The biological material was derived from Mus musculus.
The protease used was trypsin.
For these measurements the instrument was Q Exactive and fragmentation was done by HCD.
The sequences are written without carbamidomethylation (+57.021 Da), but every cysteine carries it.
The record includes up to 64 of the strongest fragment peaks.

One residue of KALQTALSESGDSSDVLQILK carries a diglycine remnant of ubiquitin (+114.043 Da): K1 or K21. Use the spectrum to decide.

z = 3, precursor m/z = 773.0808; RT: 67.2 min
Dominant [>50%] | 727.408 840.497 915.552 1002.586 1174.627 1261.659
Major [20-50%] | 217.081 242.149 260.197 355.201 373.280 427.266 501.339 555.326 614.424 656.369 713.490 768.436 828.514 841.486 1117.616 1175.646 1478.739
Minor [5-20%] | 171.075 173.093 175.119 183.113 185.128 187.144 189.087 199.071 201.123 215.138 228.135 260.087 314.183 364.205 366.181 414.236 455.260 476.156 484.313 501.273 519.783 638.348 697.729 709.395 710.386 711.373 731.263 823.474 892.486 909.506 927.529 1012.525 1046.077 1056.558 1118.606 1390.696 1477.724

The site is K1: K[+114.0429]ALQTALSESGDSSDVLQILK. The assignment to K1 agrees with b(6) at 727.408, y(11) at 1174.627 and y(12) at 1261.659, while the assignment to K21 does not.

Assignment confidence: 99%
Peak assignments:
b(6) 727.41
y(11) 1174.63
y(12) 1261.66
b(7) 840.50
y(8) 915.55
y(9) 1002.59
y(5) 614.42
y(10) 1117.62
y(4) 501.34
y(2) 260.20
internal SE 217.08
b(3) 427.27
y(7) 828.51
y(6) 713.49
b(5) 656.37
b(6)-H2O 2+ 355.20
internal LQ 242.15
b(4) 555.33
y(3) 373.28
y(14) M+1 1478.74
y(14) 1477.72
b(8) 927.53
b(8)-H2O 909.51
b(6)-NH3 710.39
internal SGD 260.09
y(3) 2+ 187.14
y(13) 1390.70
internal SE-H2O 199.07
b(9) 1056.56
b(6)-H2O 709.40
internal LS 201.12
internal SE-CO 189.09
b(7)-NH3 823.47
y(4)-NH3 484.31
internal AL 185.13
internal LS-H2O 183.11
internal ALQT 414.24
b(2) 314.18
b(8)-H2O 2+ 455.26
internal TA 173.09
b(9)-H2O 2+ 519.78
b(6) 2+ 364.21